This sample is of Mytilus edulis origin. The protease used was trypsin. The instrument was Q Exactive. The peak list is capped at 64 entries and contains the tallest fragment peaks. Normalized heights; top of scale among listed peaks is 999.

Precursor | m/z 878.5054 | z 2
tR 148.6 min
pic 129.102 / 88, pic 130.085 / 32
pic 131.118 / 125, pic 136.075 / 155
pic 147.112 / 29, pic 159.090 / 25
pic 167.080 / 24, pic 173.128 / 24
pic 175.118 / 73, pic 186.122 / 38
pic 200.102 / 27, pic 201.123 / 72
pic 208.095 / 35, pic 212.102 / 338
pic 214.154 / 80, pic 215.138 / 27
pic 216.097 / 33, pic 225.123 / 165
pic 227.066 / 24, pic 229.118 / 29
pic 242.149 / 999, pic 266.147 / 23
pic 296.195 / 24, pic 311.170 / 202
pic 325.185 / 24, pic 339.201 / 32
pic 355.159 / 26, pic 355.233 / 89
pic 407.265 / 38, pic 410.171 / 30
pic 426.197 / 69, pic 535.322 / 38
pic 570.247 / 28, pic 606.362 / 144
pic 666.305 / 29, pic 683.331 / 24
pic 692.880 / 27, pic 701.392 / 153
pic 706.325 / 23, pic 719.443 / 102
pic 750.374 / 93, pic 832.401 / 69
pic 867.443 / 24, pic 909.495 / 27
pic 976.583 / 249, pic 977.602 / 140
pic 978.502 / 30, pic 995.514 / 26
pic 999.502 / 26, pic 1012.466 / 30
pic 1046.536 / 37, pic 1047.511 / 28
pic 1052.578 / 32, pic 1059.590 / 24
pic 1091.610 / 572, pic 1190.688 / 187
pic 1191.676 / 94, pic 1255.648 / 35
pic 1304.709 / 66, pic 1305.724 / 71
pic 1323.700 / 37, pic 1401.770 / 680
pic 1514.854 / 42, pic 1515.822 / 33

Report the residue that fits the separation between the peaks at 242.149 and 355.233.
The spacing of 113.084 matches leucine or isoleucine (L/I), whose residue mass is 113.084.

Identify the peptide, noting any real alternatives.
LQIPNVN(deam)GSLLAQFLK
Certainty: 99%

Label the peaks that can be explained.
[(242.149, "b2"), (1401.770, "y13"), (1091.610, "y10"), (212.102, "internal-PN"), (976.583, "y9"), (311.170, "internal-PNV"), (225.123, "b2-NH3"), (701.392, "y13²⁺"), (606.362, "y5"), (719.443, "y6"), (355.233, "b3"), (129.102, "y1-H2O"), (214.154, "a2"), (201.123, "internal-SL"), (1305.724, "y12 13C"), (426.197, "internal-PNVN(deam)"), (1304.709, "y12"), (1514.854, "y14"), (535.322, "y4"), (407.265, "y3"), (130.085, "y1-NH3"), (339.201, "internal-QIP"), (147.112, "y1"), (570.247, "internal-PNVN(deam)GS"), (692.880, "y13-NH3²⁺"), (200.102, "internal-AQ"), (325.185, "internal-IPN"), (173.128, "internal-SL-CO")]

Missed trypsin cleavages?
No missed sites.

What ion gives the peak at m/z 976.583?
m/z 976.583: y9, the last 9 residues (GSLLAQFLK), charge 1+.

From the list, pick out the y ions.
y1, y3, y4, y5, y6, y9, y10, y12, y13 and y14.